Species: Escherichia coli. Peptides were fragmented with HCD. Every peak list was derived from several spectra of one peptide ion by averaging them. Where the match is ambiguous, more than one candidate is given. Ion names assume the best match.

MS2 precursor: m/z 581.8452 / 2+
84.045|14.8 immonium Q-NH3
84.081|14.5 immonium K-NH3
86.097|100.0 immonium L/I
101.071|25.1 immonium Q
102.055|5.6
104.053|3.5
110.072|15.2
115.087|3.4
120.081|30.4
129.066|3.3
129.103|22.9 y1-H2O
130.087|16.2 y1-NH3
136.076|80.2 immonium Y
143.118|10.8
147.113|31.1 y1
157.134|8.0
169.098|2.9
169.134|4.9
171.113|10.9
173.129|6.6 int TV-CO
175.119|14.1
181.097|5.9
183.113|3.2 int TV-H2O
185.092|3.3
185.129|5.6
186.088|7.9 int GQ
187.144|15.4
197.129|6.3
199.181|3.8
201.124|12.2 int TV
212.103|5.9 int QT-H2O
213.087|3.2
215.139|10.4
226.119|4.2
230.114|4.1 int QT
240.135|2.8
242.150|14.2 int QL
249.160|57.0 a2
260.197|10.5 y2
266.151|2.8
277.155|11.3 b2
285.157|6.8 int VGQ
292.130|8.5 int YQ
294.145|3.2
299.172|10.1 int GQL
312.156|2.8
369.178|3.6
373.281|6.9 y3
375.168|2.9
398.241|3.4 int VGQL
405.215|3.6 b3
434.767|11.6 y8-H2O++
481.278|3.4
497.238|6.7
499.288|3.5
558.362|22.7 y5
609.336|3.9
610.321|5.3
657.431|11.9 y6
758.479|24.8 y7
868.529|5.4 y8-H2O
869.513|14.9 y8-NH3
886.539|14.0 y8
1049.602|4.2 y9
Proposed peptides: {"LYQTVGQLIK": "secure"}
PTMs: none | Formula: C54H91N13O15 | Theoretical neutral mass: 1161.6758 Da | Matched intensity: 73% | Bond coverage: 8 of 9 | Protein's organism: Escherichia coli